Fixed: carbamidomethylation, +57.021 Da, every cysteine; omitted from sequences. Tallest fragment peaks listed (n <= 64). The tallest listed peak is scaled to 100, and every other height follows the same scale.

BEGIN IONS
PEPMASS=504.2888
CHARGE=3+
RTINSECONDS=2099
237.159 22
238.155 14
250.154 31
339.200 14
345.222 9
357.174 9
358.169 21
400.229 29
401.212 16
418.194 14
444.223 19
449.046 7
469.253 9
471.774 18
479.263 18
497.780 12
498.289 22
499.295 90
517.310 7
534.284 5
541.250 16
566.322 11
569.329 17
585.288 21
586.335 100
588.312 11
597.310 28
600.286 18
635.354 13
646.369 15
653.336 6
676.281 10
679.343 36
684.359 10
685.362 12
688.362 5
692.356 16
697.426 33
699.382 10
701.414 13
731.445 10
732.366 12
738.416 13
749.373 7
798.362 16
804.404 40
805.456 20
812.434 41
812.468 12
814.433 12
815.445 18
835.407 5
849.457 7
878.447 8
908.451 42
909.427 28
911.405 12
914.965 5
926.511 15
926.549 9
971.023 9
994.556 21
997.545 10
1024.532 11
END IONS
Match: KVLDQLDLSVAPGR, 0.85
Modifications: none
Elemental formula: C66H115N19O21
Explained intensity: 32%
Bond coverage: 4 of 13
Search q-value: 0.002
Protein: Organic solvent resistance transport system ATP-binding protein (CCNA_03810, A0A0H3CG33)
Organism: Caulobacter vibrioides
Measured neutral mass: 1509.845 Da
Residues whose order the peaks leave open: K1-L6, D7-L8, A11-R14
Peak annotations: y5(2+) 250.154, LDQ internal 357.174, y4 400.229, b9-H2O(2+) 497.780, precursor-H2O(3+) 498.289, y5 499.295, b5-H2O 566.322, y6 586.335, b6 697.426, y8 814.433, b9-H2O 994.556

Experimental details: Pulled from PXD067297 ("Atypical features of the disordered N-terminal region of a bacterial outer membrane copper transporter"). This one is from Caulobacter vibrioides NA1000. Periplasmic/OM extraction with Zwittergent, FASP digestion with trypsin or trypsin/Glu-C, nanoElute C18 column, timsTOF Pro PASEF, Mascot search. The sample: strain: NA1000; medium: PYE. Protein digestion was performed with trypsin. Analysis was carried out on timsTOF Pro.